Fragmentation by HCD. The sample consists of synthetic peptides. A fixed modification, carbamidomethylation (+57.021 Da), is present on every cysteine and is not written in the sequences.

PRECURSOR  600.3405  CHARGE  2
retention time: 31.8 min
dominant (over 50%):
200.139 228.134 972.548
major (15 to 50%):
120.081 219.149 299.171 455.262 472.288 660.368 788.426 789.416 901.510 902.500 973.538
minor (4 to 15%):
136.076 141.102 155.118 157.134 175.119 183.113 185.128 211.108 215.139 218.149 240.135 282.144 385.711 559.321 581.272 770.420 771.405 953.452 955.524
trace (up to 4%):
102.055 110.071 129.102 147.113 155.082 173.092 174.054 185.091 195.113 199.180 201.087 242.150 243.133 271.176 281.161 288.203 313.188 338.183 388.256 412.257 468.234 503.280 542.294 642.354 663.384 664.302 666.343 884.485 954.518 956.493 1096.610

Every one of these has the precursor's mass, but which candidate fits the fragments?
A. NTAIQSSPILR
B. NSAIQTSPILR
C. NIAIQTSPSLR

C; NIAIQTSPSLR.

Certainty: 0.99
Peak labels: a2 (200.139); b2 (228.134); y9 (972.548); y7 (788.426); b3 (299.171); y6 (660.368); y8 (901.510); y4 (472.288); y4-NH3 (455.262); y1 (175.119); y5 (559.321); y7-NH3 (771.405); internal IA-CO (157.134); internal IA (185.128); y7-H2O (770.420); b3-NH3 (282.144); y9-NH3 (955.524); y7-H2O 2+ (385.711); b2-NH3 (211.108); b4 (412.257); a3 (271.176); y5-NH3 (542.294); b3-H2O (281.161); y6-H2O (642.354); internal IQ (242.150); y2 (288.203); internal SP (185.091); y8-NH3 (884.485); internal AIQ (313.188)